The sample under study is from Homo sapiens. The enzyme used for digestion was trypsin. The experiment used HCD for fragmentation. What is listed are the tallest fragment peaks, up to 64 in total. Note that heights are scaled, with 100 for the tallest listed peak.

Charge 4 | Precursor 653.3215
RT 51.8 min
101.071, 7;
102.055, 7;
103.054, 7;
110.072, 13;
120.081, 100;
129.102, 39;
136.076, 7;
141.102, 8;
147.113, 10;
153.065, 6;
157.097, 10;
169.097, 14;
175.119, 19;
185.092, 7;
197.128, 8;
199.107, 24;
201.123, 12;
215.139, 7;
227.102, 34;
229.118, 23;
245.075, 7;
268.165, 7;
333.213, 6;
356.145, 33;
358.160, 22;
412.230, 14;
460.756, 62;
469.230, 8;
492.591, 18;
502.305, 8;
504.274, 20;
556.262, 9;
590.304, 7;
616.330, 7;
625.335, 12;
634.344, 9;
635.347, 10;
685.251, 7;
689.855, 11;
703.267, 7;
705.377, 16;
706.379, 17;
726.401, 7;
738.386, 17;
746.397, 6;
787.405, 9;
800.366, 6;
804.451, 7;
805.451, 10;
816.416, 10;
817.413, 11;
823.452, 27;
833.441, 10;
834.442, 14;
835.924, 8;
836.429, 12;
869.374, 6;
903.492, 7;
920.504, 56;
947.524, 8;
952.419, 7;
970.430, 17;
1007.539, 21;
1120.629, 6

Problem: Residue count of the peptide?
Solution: The peptide is 24 residues long.

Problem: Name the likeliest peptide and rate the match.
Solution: APVPSTC(+57.02)SSTFPEELSPPSHQAKR
Certainty: 99%

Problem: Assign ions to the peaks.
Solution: 101.071 -> Q immonium | 102.055 -> E immonium | 110.072 -> H immonium | 120.081 -> F immonium | 141.102 -> a2 | 157.097 -> int(PS-CO) | 169.097 -> b2 | 175.119 -> y1 | 185.092 -> int(PS) | 197.128 -> int(PV) | 199.107 -> int(PE-CO) | 201.123 -> int(LS) | 227.102 -> int(PE) | 268.165 -> b3 | 356.145 -> int(PEE) | 412.230 -> y7(2+) | 460.756 -> y8(2+) | 469.230 -> int(PEEL) | 492.591 -> y13(3+) | 502.305 -> y4 | 504.274 -> y9(2+) | 556.262 -> int(PEELS) | 616.330 -> y11-H2O(2+) | 625.335 -> y11(2+) | 689.855 -> y12(2+) | 726.401 -> y6 | 738.386 -> y13(2+) | 800.366 -> b8 | 823.452 -> y7 | 869.374 -> b9-H2O | 920.504 -> y8 | 970.430 -> b10-H2O | 1007.539 -> y9 | 1120.629 -> y10

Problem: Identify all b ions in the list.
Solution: b2, b3 and b8.

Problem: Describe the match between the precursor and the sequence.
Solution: By calculation the m/z is 653.3209, which means an error of +1.0 ppm.